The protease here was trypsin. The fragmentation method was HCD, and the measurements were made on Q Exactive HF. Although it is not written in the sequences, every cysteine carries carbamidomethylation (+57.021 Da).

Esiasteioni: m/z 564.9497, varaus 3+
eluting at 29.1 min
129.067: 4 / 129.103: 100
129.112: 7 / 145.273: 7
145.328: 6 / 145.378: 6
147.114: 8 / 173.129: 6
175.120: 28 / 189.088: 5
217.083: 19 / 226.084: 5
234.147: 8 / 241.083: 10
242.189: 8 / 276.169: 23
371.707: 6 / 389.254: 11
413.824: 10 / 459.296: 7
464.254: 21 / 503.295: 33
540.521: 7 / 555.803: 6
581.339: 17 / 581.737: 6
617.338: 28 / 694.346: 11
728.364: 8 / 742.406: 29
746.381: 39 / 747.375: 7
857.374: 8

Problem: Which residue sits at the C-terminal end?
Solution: Arginine (R).

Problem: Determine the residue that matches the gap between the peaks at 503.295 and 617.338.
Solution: Here the gap is 114.043, a match for asparagine (N) with its residue mass of 114.043.

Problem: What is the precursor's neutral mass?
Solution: 1691.827 Da; that is (m/z − 1.00728) times 3.

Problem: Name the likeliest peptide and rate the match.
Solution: LKSEVNEM[Oxidation]ENNLTR (confident)

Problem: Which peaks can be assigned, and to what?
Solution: 175.120 -> y1; 242.189 -> b2; 276.169 -> y2; 389.254 -> y3; 503.295 -> y4; 617.338 -> y5; 728.364 -> y6-H2O; 746.381 -> y6